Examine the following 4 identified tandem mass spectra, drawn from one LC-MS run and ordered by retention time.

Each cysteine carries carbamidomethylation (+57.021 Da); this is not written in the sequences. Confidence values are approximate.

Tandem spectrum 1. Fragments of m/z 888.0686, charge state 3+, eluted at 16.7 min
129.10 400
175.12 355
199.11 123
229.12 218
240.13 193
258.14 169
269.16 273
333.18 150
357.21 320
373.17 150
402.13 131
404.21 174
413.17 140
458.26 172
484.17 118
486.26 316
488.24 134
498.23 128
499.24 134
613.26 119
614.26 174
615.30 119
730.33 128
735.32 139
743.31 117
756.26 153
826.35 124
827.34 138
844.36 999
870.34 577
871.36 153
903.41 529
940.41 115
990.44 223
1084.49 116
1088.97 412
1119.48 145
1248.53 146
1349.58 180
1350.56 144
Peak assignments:
| m/z | ion |
|---|---|
| 333.18 | y(3) |
| 404.21 | y(4) |
| 735.32 | y(7) |
| 903.41 | y(9) |
| 990.44 | y(10) |
| 1119.48 | y(11) |
| 1248.53 | y(12) |
| 1349.58 | y(13) |
| 940.41 | y(18)^2 |
| 1088.97 | y(21)^2 |
| 258.14 | b(2) |
| 373.17 | b(3) |
| 486.26 | b(4) |
| 1084.49 | b(10) |
| 129.10 | y(1)-H2O |
| 730.33 | y(14)-H2O^2 |
| 240.13 | b(2)-H2O |
| 458.26 | a(4) |
| 413.17 | int PAEN[+0.9840] |
| 488.24 | int KTEE |
Peptide call: KEDLPAEN[+0.9840]GETKTEESPASDEAGEK
Reliability: confident
Also possible: none
Precursor error: +2.4 ppm | Matched intensity: 47% | Backbone bonds with an ion: 13 of 24 | Order not shown by the fragments: K1-E2, P5-E7, N8-E10, T11-K12, P17-A18, S19-E21, G23-K25

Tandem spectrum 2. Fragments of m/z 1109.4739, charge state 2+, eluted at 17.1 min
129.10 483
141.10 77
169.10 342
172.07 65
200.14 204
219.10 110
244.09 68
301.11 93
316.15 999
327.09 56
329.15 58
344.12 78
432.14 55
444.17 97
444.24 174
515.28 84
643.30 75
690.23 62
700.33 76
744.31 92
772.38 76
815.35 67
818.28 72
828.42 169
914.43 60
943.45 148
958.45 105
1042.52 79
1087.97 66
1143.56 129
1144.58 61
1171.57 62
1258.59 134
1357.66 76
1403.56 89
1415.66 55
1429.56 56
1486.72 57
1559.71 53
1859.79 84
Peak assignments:
| m/z | ion |
|---|---|
| 219.10 | y(2) |
| 316.15 | y(3) |
| 444.24 | y(4) |
| 515.28 | y(5) |
| 772.38 | y(8) |
| 958.45 | y(10) |
| 1143.56 | y(12) |
| 1258.59 | y(13) |
| 1357.66 | y(14) |
| 172.07 | b(2) |
| 344.12 | b(4) |
| 141.10 | int PA-CO |
| 169.10 | int PA |
| 200.14 | int KA |
| 244.09 | int AGD |
| 301.11 | int AGDG |
| 329.15 | int GAEA |
Peptide call: [+43.0058]-GAGDGSDEEVDGKADGAEAKPAE
Reliability: confident
Also possible: none
Precursor error: +1.2 ppm | Matched intensity: 57% | Backbone bonds with an ion: 11 of 22 | Order not shown by the fragments: G1-A2, G3-D4, G5-E9, G12-K13, A14-D15, G16-E18, A22-E23

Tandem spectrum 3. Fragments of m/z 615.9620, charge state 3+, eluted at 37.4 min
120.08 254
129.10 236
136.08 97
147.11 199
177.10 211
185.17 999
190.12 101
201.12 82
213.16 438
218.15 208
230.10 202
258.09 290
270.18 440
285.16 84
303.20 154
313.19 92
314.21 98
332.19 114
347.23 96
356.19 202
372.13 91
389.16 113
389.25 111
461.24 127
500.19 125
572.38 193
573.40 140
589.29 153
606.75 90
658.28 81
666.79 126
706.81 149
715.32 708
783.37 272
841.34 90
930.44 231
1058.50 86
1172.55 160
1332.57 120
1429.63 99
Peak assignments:
| m/z | ion |
|---|---|
| 147.11 | y(1) |
| 218.15 | y(2) |
| 332.19 | y(3) |
| 461.24 | y(4) |
| 589.29 | y(5) |
| 783.37 | y(7) |
| 930.44 | y(8) |
| 1058.50 | y(9) |
| 1172.55 | y(10) |
| 1332.57 | y(11) |
| 666.79 | y(11)^2 |
| 1429.63 | y(12) |
| 715.32 | y(12)^2 |
| 213.16 | b(2) |
| 270.18 | b(3) |
| 129.10 | y(1)-H2O |
| 201.12 | y(2)-NH3 |
| 658.28 | y(11)-NH3^2 |
| 706.81 | y(12)-NH3^2 |
| 185.17 | a(2) |
| 230.10 | int PC-CO |
| 258.09 | int PC |
| 372.13 | int PCN |
| 500.19 | int PCNQ |
| 120.08 | imm. F |
Peptide call: VLGFPCNQFGHQENAK
Reliability: confident
Also possible: none
Precursor error: +0.7 ppm | Matched intensity: 76% | Backbone bonds with an ion: 13 of 15 | Order not shown by the fragments: V1-L2, G10-H11

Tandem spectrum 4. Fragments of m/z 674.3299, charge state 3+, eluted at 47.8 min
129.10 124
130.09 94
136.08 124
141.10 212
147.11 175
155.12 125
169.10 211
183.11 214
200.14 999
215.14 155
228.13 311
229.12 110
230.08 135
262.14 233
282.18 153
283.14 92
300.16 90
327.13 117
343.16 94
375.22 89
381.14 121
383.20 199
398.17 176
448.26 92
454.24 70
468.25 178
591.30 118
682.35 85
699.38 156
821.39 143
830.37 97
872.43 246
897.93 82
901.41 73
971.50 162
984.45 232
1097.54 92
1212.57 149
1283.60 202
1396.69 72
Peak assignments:
| m/z | ion |
|---|---|
| 383.20 | y(3) |
| 454.24 | y(4) |
| 591.30 | y(5) |
| 821.39 | y(7) |
| 984.45 | y(8) |
| 1097.54 | y(9) |
| 1212.57 | y(10) |
| 1283.60 | y(11) |
| 1396.69 | y(12) |
| 228.13 | b(2) |
| 343.16 | b(3) |
| 229.12 | y(2)-NH3 |
| 200.14 | a(2) |
| 141.10 | int PA-CO |
| 169.10 | int PA |
| 230.08 | int DN |
| 282.18 | int PAL |
| 283.14 | int NPA |
| 300.16 | int LAD |
| 327.13 | int DNP |
| 398.17 | int DNPA |
| 468.25 | int PALAD |
| 136.08 | imm. Y |
Peptide call: NIDNPALADIYTEHAHQV
Reliability: confident
Also possible: none
Precursor error: +1.4 ppm | Matched intensity: 65% | Backbone bonds with an ion: 11 of 17 | Order not shown by the fragments: N1-I2, N4-A6, T12-E13, H16-V18

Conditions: Organism: Homo sapiens. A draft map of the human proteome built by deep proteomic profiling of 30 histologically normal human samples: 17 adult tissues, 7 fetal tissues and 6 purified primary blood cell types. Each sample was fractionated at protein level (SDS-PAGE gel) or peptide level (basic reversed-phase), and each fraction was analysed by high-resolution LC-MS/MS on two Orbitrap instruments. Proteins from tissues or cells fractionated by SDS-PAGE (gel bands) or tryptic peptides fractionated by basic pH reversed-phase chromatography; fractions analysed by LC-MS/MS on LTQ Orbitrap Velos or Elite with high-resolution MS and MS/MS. The method of fragmentation was HCD.